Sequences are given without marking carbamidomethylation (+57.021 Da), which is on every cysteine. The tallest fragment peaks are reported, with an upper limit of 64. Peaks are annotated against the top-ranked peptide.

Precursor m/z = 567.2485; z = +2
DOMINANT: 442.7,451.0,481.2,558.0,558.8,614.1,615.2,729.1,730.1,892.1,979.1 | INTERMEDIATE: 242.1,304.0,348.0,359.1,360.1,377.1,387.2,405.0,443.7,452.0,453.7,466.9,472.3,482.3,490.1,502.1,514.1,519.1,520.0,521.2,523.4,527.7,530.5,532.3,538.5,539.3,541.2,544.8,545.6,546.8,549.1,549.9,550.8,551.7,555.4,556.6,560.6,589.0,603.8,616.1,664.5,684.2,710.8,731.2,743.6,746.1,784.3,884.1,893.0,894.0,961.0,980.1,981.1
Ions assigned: 304.0 -> y2+; 451.0 -> y3+; 614.1 -> y4+; 729.1 -> y5+; 892.1 -> y6+; 979.1 -> y7+; 490.1 -> y7++; 538.5 -> y8++; 242.1 -> b3+; 405.0 -> b4+; 520.0 -> b5+; 481.2 -> y7-H2O++; 502.1 -> b5-H2O+; 558.0 -> p-H2O++; 452.0 -> y3+ iso1; 521.2 -> b5+ iso1; 730.1 -> y5+ iso1; 893.0 -> y6+ iso1; 980.1 -> y7+ iso1
First choice: GPSYDYFER (confidence 99%)
Modified residues: none
Formula: C52H68N12O17
Precursor error: -0.1 ppm
Bonds covered: 7 of 8
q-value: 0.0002
Order not shown by the fragments: E8-R9

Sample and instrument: Proteins were digested with trypsin. Fragmentation was done with CID. Low-resolution MS/MS; allow 0.5 m/z on fragment masses.